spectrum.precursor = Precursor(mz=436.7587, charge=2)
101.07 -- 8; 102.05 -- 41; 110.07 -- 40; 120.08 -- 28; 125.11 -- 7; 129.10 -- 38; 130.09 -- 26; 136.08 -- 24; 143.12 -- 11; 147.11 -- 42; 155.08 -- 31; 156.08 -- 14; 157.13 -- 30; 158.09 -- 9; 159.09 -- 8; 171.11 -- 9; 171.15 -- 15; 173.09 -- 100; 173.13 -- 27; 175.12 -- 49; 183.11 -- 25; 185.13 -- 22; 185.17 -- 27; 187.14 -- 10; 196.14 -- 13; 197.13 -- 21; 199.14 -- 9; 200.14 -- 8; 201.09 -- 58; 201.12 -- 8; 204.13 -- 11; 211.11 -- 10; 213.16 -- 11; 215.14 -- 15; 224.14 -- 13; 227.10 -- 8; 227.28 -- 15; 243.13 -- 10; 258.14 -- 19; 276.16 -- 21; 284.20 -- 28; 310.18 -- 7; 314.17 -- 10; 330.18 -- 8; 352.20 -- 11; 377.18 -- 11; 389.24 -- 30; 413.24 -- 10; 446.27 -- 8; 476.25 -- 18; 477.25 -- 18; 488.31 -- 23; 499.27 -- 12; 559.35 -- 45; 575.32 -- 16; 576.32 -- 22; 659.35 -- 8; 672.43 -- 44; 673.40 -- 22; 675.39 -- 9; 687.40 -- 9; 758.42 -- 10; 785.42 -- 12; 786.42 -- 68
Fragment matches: 173.09 is a2; 201.09 is b2; 559.35 is y5; 672.43 is y6; 147.11 is y1; 102.05 is immonium E; 129.10 is y1-H2O; 389.24 is y3; 284.20 is internal LAV; 130.09 is y1-NH3; 488.31 is y4; 276.16 is y2; 258.14 is y2-H2O; 413.24 is internal ELAV; 314.17 is b3
Best match: AELAVLEK - 55%; else AELVALEK - 45%

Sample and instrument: Digestion of the proteins employed trypsin. Fragmentation technique: HCD.